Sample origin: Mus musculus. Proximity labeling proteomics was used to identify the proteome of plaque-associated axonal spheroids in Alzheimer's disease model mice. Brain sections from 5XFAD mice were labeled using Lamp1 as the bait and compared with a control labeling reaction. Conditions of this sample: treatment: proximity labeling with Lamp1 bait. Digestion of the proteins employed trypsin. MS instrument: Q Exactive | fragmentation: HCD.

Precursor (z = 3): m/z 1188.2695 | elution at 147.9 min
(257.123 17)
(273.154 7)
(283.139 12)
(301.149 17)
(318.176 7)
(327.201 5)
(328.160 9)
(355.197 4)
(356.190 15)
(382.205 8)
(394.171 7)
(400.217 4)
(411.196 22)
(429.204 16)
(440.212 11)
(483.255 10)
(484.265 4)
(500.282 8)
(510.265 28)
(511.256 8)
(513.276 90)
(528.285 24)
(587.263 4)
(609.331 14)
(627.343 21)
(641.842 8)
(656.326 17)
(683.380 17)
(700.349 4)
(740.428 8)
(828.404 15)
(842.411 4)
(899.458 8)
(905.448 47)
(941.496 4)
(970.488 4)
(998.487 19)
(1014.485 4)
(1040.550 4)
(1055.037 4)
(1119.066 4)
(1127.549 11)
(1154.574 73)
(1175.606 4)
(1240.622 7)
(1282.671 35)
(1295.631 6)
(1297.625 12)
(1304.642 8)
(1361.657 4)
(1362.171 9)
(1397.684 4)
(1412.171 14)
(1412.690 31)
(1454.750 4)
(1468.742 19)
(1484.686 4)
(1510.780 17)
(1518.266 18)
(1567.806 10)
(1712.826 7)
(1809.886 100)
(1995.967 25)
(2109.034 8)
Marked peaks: 513.276 is y5; 683.380 is y7 +GL; 899.458 is y9 +SE; 970.488 is y10 +A; 1154.574 is y12 +PS; 1282.671 is y13 +K; 641.842 is y13^2+; 1397.684 is y14 +D; 1510.780 is y15 +L; 1712.826 is y17 +SD; 1809.886 is y18 +P; 905.448 is y18^2+; 1995.967 is y19 +W; 998.487 is y19^2+; 2109.034 is y20 +L; 1055.037 is y20^2+; 1119.066 is y21^2+ +Q; 1175.606 is y22^2+ +L; 1361.657 is y25^2+ +DQE; 1412.171 is y26^2+ +T; 1468.742 is y27^2+ +L; 1518.266 is y28^2+ +V; 301.149 is b4; 429.204 is b5 +Q; 528.285 is b6 +V; 627.343 is b7 +V; 740.428 is b8 +L; 1454.750 is b14; 1567.806 is b15 +L; 1295.631 is y24-NH3^2+; 283.139 is b4-H2O; 411.196 is b5-H2O; 510.265 is b6-H2O; 511.256 is b6-NH3; 609.331 is b7-H2O; 273.154 is a4; 500.282 is a6; 257.123 is internal GAQ; 327.201 is internal QVV; 328.160 is internal AGAQ; 356.190 is internal GAQV; 656.326 is internal PSDLDK
Leading candidate: TAGAQVVLTDQELQLWPSDLDKPSASEGLPPGSR (prob. 0.99)
Modified residues: none
Chemical formula: C155H248N42O54
Monoisotopic mass: 3561.7951 Da
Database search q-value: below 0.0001
Protein: 2',3'-cyclic-nucleotide 3'-phosphodiesterase (Cnp, P16330)
Protein's organism: Mus musculus